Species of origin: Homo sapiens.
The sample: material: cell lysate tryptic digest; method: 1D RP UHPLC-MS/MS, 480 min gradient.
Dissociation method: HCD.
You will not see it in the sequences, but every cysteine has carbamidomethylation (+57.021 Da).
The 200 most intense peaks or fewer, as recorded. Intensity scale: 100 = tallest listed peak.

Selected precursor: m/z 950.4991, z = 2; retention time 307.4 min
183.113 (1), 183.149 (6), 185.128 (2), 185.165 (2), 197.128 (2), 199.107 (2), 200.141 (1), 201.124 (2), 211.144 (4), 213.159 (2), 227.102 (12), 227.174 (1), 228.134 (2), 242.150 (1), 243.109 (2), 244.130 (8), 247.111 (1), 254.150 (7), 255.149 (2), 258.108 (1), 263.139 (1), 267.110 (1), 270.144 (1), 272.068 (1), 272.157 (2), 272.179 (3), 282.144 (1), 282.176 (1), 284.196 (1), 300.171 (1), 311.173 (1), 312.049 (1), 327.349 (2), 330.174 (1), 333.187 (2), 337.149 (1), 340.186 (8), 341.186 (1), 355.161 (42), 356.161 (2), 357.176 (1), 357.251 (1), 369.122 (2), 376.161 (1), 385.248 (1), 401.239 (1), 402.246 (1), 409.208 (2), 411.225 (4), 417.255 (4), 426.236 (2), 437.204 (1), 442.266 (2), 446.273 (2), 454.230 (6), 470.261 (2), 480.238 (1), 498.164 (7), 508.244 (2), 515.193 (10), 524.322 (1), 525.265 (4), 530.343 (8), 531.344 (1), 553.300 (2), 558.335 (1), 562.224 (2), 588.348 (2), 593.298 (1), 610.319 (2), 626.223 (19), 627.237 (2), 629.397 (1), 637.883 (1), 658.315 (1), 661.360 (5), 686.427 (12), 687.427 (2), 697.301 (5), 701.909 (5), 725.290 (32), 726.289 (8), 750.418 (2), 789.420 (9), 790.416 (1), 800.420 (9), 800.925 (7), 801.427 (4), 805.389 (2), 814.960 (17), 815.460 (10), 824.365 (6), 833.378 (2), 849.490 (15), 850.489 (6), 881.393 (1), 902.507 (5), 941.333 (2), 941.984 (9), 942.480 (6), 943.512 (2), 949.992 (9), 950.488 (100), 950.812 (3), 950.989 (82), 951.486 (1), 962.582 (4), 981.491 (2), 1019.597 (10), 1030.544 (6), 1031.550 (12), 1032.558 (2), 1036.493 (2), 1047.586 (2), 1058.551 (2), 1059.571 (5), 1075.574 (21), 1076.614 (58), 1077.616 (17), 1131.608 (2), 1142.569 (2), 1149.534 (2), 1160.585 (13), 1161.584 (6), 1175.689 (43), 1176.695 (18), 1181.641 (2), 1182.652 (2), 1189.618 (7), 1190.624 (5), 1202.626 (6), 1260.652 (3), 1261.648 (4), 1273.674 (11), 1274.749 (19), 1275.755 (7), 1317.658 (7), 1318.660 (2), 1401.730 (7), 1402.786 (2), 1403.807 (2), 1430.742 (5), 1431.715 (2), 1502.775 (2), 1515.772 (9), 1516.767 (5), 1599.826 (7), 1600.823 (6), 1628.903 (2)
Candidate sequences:
- (pyro)-QCPEQVVGGIYGVLNRK - 0.99
Modified residues: cyclisation to pyroglutamate on the N-terminus | Elemental formula: C83H134N24O25S | Calculated monoisotopic mass: 1898.9673 Da | Precursor error: +8.6 ppm | Backbone bonds with an ion: 13 of 16 | Protein match: Elongation factor 2 (EEF2, P13639) | Protein positions: 750-766
Peaks accounted for: 185.165: int VL-CO | 199.107: int PE-CO | 200.141: int QV-CO | 213.159: int VL | 227.102: int PE | 228.134: int QV | 258.108: int EQ | 272.068: b2+ | 337.149: int PEQ-H2O | 355.161: int PEQ | 356.161: int PEQ iso1 | 357.176: int EQV | 369.122: b3+ | 417.255: y3+ | 454.230: int PEQV | 498.164: b4+ | 515.193: int CPEQ | 530.343: y4+ | 531.344: y4+ iso1 | 553.300: int PEQVV | 588.348: y11++ | 610.319: int PEQVVG | 626.223: b5+ | 629.397: y5+ | 637.883: y12++ | 686.427: y6+ | 687.427: y6+ iso1 | 697.301: a6+ | 701.909: y13++ | 725.290: b6+ | 726.289: b6+ iso1 | 814.960: y15++ | 815.460: y15++ iso1 | 824.365: b7+ | 849.490: y7+ | 850.489: y7+ iso1 | 881.393: b8+ | 941.984: p-NH3++ | 942.480: p-NH3++ iso1 | 950.488: p++ | 950.989: p++ iso1 | 951.486: p++ iso2 | 962.582: y8+ | 1019.597: y9+ | 1076.614: y10+ | 1077.616: y10+ iso1 | 1175.689: y11+ | 1176.695: y11+ iso1 | 1274.749: y12+ | 1275.755: y12+ iso1 | 1628.903: y15+